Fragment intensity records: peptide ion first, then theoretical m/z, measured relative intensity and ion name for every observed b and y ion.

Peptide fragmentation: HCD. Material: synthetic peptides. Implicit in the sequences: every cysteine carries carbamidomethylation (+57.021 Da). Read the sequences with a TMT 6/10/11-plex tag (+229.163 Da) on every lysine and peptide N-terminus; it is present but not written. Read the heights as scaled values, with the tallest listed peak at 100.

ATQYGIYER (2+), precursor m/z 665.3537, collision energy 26
mz 175.119 rel_int 100 annotation y1
mz 301.207 rel_int 38 annotation b1
mz 304.162 rel_int 4 annotation y2
mz 402.255 rel_int 13 annotation b2
mz 467.225 rel_int 8 annotation y3
mz 530.314 rel_int 19 annotation b3
mz 637.330 rel_int 16 annotation y5
mz 693.377 rel_int 15 annotation b4
mz 750.398 rel_int 27 annotation b5
mz 863.482 rel_int 63 annotation b6
mz 928.452 rel_int 13 annotation y7
mz 1026.546 rel_int 23 annotation b7
mz 1029.500 rel_int 38 annotation y8
mz 1155.588 rel_int 70 annotation b8

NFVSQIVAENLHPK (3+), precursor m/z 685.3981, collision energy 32
mz 237.168 rel_int 1 annotation y2^2
mz 305.697 rel_int 15 annotation y3^2
mz 344.213 rel_int 2 annotation b1
mz 362.239 rel_int 2 annotation y4^2
mz 376.276 rel_int 9 annotation y1
mz 419.261 rel_int 4 annotation y5^2
mz 473.328 rel_int 100 annotation y2
mz 483.782 rel_int 3 annotation y6^2
mz 491.282 rel_int 4 annotation b2
mz 519.301 rel_int 4 annotation y7^2
mz 568.835 rel_int 2 annotation y8^2
mz 590.350 rel_int 7 annotation b3
mz 610.387 rel_int 17 annotation y3
mz 677.382 rel_int 3 annotation b4
mz 732.922 rel_int 1 annotation y11^2
mz 782.456 rel_int 1 annotation y12^2
mz 791.433 rel_int 11 annotation b12^2
mz 805.441 rel_int 21 annotation b5
mz 837.514 rel_int 4 annotation y5
mz 918.525 rel_int 17 annotation b6
mz 966.557 rel_int 3 annotation y6
mz 1017.593 rel_int 11 annotation b7
mz 1037.594 rel_int 6 annotation y7
mz 1088.630 rel_int 5 annotation b8
mz 1136.662 rel_int 2 annotation y8
mz 1217.673 rel_int 5 annotation b9
mz 1331.716 rel_int 6 annotation b10
mz 1444.800 rel_int 8 annotation b11

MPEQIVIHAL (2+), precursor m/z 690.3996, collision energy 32
mz 203.139 rel_int 3 annotation y2
mz 333.221 rel_int 9 annotation y6^2
mz 340.198 rel_int 100 annotation y3
mz 361.211 rel_int 34 annotation b1
mz 453.282 rel_int 19 annotation y4
mz 552.350 rel_int 5 annotation y5
mz 587.306 rel_int 9 annotation b3
mz 589.334 rel_int 83 annotation b8^2
mz 624.852 rel_int 52 annotation b9^2
mz 715.365 rel_int 43 annotation b4
mz 828.449 rel_int 47 annotation b5
mz 927.517 rel_int 75 annotation b6
mz 1019.588 rel_int 5 annotation y9
mz 1040.601 rel_int 80 annotation b7

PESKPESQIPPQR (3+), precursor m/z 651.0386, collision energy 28
mz 175.119 rel_int 62 annotation y1
mz 400.230 rel_int 8 annotation y3
mz 450.781 rel_int 31 annotation b4^2
mz 456.266 rel_int 15 annotation b2
mz 497.283 rel_int 69 annotation y4
mz 563.829 rel_int 31 annotation b6^2
mz 607.345 rel_int 15 annotation b7^2
mz 610.367 rel_int 8 annotation y5
mz 671.374 rel_int 100 annotation b8^2
mz 727.916 rel_int 54 annotation b9^2
mz 748.425 rel_int 23 annotation y11^2
mz 825.458 rel_int 31 annotation y7
mz 888.998 rel_int 23 annotation b12^2
mz 1051.553 rel_int 46 annotation y9

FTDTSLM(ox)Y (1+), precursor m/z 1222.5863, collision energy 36
mz 329.117 rel_int 1 annotation y2
mz 377.239 rel_int 28 annotation b1
mz 478.286 rel_int 15 annotation b2
mz 593.313 rel_int 100 annotation b3
mz 694.361 rel_int 34 annotation b4
mz 781.393 rel_int 59 annotation b5
mz 894.477 rel_int 23 annotation b6